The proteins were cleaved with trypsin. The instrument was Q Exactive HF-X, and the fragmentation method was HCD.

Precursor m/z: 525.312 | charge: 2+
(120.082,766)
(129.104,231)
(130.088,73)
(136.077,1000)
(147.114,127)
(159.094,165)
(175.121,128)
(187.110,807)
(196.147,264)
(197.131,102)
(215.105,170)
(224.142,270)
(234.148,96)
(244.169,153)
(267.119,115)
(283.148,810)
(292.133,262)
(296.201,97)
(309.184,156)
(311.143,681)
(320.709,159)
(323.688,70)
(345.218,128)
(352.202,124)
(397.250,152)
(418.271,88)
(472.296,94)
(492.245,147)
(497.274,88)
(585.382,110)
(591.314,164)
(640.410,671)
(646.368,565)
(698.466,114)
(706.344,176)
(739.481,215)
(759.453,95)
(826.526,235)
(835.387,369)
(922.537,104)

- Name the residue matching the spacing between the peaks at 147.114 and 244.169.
  The gap equals 97.055 and corresponds to proline (P), which has a residue mass of 97.053.

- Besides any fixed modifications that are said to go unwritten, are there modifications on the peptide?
  Negative.

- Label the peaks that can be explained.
  147.114: y1 +K; 244.169: y2 +P; 345.218: y3 +T; 640.410: y6 +PVV; 320.709: y6^2; 739.481: y7 +V; 311.143: b2 +YF; 129.104: y1-H2O; 130.088: y1-NH3; 283.148: a2; 197.131: VP internal; 296.201: VPV internal; 397.250: PVVT internal; 120.082: imm(F); 136.077: imm(Y)

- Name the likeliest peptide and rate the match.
  YFVPVVTPK (prob. 99%)
Another precursor seems to contribute: AGYLPMSALK [z=2] - 292.133: b3; 418.271: y4; 646.368: y6; 759.453: y7